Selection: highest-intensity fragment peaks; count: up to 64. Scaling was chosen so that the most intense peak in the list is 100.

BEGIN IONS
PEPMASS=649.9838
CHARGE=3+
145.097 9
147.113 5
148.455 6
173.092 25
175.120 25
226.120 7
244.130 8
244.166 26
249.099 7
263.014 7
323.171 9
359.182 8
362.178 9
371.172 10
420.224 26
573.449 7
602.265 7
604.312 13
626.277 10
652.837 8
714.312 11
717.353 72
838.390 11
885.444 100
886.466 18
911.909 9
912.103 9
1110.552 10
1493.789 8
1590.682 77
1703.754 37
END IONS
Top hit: TAASPDTPPPQPAPASSAER
Probability: 90%
Mods: none
Chemical formula: C82H130N24O31
Theoretical neutral mass: 1946.9334 Da
Precursor mass error: -2.0 ppm
Cleavages seen: 8 of 19
Residues the ladder does not order: T1-A2, S4-T7, P10-Q11, P12-A13, P14-E19
Fragment ions: [(885.44, "y9"), (717.35, "y7"), (420.22, "internal PPPQ"), (173.09, "b2"), (175.12, "y1"), (604.31, "y12^2"), (838.39, "b9"), (1110.55, "y11"), (626.28, "b7-18"), (323.17, "internal PPQ"), (145.10, "a2"), (652.84, "y13^2"), (244.13, "b3"), (359.18, "y7^2"), (226.12, "b3-18")]

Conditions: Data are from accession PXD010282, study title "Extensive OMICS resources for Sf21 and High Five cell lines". The study's record names Spodoptera frugiperda and Trichoplusia ni. Peptides were produced with trypsin as the protease. Processing: isotope clusters collapsed and converted to charge 1; other peaks left as measured.